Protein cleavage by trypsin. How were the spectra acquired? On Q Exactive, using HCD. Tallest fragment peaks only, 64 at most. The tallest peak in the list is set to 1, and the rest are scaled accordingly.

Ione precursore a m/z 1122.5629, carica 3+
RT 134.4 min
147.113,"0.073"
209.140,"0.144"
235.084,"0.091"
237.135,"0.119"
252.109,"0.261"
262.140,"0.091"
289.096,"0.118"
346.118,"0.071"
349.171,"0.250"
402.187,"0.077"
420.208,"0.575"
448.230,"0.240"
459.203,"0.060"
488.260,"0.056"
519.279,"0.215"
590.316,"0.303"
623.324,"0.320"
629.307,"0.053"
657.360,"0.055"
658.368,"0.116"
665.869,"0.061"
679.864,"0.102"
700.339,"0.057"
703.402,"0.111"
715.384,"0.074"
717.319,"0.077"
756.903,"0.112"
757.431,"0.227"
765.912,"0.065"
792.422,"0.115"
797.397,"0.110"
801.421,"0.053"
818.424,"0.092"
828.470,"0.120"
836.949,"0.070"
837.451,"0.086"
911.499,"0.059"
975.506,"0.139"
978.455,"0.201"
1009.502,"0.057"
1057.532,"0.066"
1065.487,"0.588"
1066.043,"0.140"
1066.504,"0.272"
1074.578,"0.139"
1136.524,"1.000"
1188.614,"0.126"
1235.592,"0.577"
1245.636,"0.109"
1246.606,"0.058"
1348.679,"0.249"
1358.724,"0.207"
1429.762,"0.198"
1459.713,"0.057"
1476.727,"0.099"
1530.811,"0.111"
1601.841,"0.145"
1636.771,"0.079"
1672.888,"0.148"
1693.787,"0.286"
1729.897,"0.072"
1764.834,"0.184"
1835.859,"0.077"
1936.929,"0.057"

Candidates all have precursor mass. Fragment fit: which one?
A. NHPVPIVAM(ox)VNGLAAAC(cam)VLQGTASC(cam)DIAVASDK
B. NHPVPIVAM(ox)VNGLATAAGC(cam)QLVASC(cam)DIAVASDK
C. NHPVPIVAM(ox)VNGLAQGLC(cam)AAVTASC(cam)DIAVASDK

B, that is, NHPVPIVAM(ox)VNGLATAAGC(cam)QLVASC(cam)DIAVASDK. How many b and y ions does each candidate match? 28 for A, 44 for B and 28 for C.

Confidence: 0.99
Marked peaks: y1 at 147.113, y2 at 262.140, y3 at 349.171, y4 at 420.208, y5 at 519.279, y6 at 590.316, y7 at 703.402, y8 at 818.424, y9 at 978.455, y10 at 1065.487, y11 at 1136.524, y12 at 1235.592, y13 at 1348.679, y14 at 1476.727, y15 at 1636.771, y16 at 1693.787, y17 at 1764.834, y18 at 1835.859, y19 at 1936.929, y29++ at 1459.713, b2 at 252.109, b4 at 448.230, b6 at 658.368, b7 at 757.431, b8 at 828.470, b9 at 975.506, b9++ at 488.260, b10 at 1074.578, b11 at 1188.614, b12 at 1245.636, b12++ at 623.324, b13 at 1358.724, b13++ at 679.864, b14 at 1429.762, b14++ at 715.384, b15 at 1530.811, b15++ at 765.912, b16 at 1601.841, b16++ at 801.421, b17 at 1672.888, b17++ at 836.949, b18 at 1729.897, b20++ at 1009.502, b21++ at 1066.043, b2-NH3 at 235.084, b15-H2O++ at 756.903, b16-H2O++ at 792.422, internal-C(cam)Q at 289.096, internal-GC(cam)Q at 346.118, internal-GC(cam)QL at 459.203, b17++ M+1 at 837.451